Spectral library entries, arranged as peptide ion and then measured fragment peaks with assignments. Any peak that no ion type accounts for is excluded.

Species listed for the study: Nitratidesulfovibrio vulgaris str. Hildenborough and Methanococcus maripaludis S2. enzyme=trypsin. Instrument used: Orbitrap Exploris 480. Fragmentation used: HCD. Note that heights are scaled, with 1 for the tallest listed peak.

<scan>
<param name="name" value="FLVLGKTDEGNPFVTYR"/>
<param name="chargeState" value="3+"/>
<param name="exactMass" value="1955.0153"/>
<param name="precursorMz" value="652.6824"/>
<x>120.081 136.076 175.119 185.165 186.124 213.161 217.134 233.166 245.130 261.161 360.229 391.715 439.231 538.301 742.365 782.423 790.396 798.907 839.928 848.444 896.462 953.487 1082.530 1174.620 1197.560 1298.602</x>
<height>0.75 0.08 0.12 0.15 0.22 0.10 0.14 0.93 0.09 0.81 0.24 0.50 0.37 0.53 0.29 1.00 0.09 0.30 0.10 0.31 0.11 0.17 0.10 0.13 0.15 0.28</height>
<ion>"F immonium" "Y immonium" "y1" "int(LV-CO)" "int(GK)" "int(LV)" "int(PF-CO)" "a2" "int(PF)" "b2" "b3" "y6^2" "y3" "y4" "y13^2" "y6" "y14-NH3^2" "y14^2" "y15-NH3^2" "y15^2" "y7" "y8" "y9" "b11" "y10" "y11"</ion>
</scan>
Estimated confidence: secure